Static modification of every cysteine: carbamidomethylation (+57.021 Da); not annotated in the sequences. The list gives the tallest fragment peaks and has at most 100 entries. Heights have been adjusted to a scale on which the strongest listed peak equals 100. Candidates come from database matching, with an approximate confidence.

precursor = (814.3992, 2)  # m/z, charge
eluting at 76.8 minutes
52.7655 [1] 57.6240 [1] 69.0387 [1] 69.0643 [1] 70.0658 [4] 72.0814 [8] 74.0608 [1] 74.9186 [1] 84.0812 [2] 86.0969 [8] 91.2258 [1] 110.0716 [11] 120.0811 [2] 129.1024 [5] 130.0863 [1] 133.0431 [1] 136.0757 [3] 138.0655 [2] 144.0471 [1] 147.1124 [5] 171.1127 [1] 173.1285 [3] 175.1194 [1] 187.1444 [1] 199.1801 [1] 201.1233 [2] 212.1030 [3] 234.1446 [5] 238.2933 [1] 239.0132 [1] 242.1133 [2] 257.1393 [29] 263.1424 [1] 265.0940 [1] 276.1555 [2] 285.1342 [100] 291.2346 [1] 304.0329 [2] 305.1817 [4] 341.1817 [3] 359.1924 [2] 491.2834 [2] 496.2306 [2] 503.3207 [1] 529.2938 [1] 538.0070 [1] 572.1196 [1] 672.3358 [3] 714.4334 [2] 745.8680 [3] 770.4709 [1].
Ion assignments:
147.1124 → y1 +K
234.1446 → y2 +S
305.1817 → y3 +A
491.2834 → y5 +SV
672.3358 → y13^2
745.8680 → y14^2 +F
285.1342 → b2 +HF
496.2306 → b4 +PN
129.1024 → y1-H2O
130.0863 → y1-NH3
257.1393 → a2
171.1127 → int. VA
212.1030 → int. PN
70.0658 → immonium P
72.0814 → immonium V
84.0812 → immonium K-NH3
86.0969 → immonium L/I
110.0716 → immonium H
120.0811 → immonium F
Matches:
  HFPNPNAMLDSVASK, probability 99%
Elemental formula: C71H110N20O22S
Calculated mass: 1626.7824 Da
Mass error: +0.9 ppm
Backbone bonds with an ion: 7 of 14
Stretches of unproven order: P3-N4, P5-D10, S11-V12

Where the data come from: Organism: Cryptococcus neoformans VNI. Experimental condition: strain: clinical isolate 2807 (VNI); material: cytoplasmic protein extract of yeast cells; medium: minimal medium. Proteins were cut into peptides with trypsin. Acquired on Q Exactive HF.